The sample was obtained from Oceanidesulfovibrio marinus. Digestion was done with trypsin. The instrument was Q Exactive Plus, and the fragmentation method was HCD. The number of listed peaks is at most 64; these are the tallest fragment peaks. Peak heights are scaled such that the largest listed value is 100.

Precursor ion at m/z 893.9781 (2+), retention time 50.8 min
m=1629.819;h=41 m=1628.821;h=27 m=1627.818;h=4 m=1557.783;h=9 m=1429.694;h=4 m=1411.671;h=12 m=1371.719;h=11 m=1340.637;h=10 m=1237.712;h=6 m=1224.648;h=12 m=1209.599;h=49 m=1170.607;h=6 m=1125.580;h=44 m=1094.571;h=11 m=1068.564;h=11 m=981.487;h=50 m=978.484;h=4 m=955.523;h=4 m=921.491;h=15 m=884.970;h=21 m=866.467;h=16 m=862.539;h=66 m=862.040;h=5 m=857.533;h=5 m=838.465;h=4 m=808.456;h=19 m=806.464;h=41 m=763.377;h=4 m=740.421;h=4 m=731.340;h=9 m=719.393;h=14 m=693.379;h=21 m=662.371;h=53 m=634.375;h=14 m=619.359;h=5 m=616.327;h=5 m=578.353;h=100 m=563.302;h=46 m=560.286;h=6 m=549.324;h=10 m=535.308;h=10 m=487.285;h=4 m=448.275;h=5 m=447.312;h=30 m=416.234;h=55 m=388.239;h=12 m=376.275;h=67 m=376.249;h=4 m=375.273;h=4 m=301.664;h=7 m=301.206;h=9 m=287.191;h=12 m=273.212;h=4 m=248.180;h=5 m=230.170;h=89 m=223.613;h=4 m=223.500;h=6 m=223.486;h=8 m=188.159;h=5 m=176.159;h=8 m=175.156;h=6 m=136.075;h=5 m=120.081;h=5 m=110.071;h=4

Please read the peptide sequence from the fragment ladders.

At charge 2+, a precursor m/z of 893.9781 gives a neutral mass of 1785.942 Da.

y series, C-terminal residue first, counted from water plus a proton (19.018):
y1 376.275: +357.257 = K(+229.16)
y2 447.312: +71.037 = A
y3 578.353: +131.041 = M
y4 693.379: +115.026 = D
y5 806.464: +113.085 = L/I
y6 921.491: +115.027 = D
y7 1068.564: +147.073 = F
y8 1125.580: +57.016 = G
y9 1224.648: +99.068 = V
y10 1371.719: +147.071 = F
From: last y ion; to: whole peptide (MH+); difference: 415.23 = a gap that fits W, or A + D, or E + G, after taking off the terminal +229.16 (order open)

b series (read from the N-terminus; start 1.007, a proton):
b1 287.191: +286.184 = G with the terminal +229.16
b2 416.234: +129.043 = E
b3 563.302: +147.068 = F
b4 662.371: +99.069 = V
b5 719.393: +57.022 = G
b6 866.467: +147.074 = F
b7 981.487: +115.020 = D
b8 1094.571: +113.084 = L/I
b9 1209.599: +115.028 = D
b10 1340.637: +131.038 = M
b11 1411.671: +71.034 = A
Subtract the last b ion from the whole peptide (MH+, less water): 357.27 = K(+229.16)

(+229.16)-GEFVGFDIDMAK(+229.16) matches; calculated mass 1785.938 Da. Note that the steps do not separate L from I.

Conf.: confident, 99%
Identified fragments: 578.353 y(3), 230.170 tag ion, 376.275 y(1), 416.234 b(2), 662.371 b(4), 981.487 b(7), 1209.599 b(9), 563.302 b(3), 1125.580 y(8), 806.464 y(5), 447.312 y(2), 693.379 y(4), 884.970 precursor-H2O^2+, 866.467 b(6), 921.491 y(6), 719.393 b(5), 634.375 a(4), 287.191 b(1), 1411.671 b(11), 388.239 a(2), 1224.648 y(9), 1094.571 b(8), 1068.564 y(7), 1371.719 y(10), 535.308 a(3), 1340.637 b(10), 120.081 Imm-F, 838.465 a(6)